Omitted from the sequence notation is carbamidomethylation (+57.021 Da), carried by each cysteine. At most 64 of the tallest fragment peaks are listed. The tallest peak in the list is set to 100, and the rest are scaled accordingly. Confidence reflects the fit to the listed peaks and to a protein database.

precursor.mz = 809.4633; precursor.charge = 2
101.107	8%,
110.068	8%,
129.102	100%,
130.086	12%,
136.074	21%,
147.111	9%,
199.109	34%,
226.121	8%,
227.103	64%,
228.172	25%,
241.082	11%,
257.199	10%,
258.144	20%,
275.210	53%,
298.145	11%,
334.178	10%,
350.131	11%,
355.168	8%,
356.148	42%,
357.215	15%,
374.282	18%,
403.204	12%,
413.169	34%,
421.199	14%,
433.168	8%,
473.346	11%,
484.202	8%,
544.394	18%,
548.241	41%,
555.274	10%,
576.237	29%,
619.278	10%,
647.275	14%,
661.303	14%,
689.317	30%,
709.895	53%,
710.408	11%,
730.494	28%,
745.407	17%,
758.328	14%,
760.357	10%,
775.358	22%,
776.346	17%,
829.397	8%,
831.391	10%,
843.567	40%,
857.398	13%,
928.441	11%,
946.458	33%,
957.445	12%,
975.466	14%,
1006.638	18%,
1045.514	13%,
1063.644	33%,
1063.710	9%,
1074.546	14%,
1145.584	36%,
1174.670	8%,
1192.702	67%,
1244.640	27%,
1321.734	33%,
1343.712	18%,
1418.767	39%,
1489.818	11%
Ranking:
  KAPEEGYLSVAVVKK	99%
Modifications: none
Bond coverage: 14 of 14
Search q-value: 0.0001
Identified fragments: 101.11 a1, 129.10 y1-H2O, 130.09 y1-NH3, 136.07 imm(Y), 147.11 y1, 227.10 PE internal, 228.17 VK internal, 258.14 SVA internal, 275.21 y2, 334.18 GYL internal, 350.13 EGY internal, 357.22 SVAV internal, 374.28 y3, 473.35 y4, 555.27 b5, 709.90 y13 2+, 730.49 y7, 745.41 y14 2+, 758.33 b7-NH3, 775.36 b7, 843.57 y8, 975.47 b9, 1006.64 y9, 1063.64 y10, 1074.55 b10, 1145.58 b11, 1174.67 y11-H2O, 1192.70 y11, 1244.64 b12, 1321.73 y12, 1343.71 b13, 1418.77 y13, 1489.82 y14

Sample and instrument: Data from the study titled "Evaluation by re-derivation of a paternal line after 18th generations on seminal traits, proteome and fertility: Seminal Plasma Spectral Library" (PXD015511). Species sampled: Oryctolagus cuniculus. Recorded for this sample: strain: paternal line R; material: seminal plasma; extract: 1D SDS-PAGE gel slices, in-gel trypsin digest. The proteins underwent trypsin digestion. The experiment used TripleTOF 5600 as its mass spectrometer.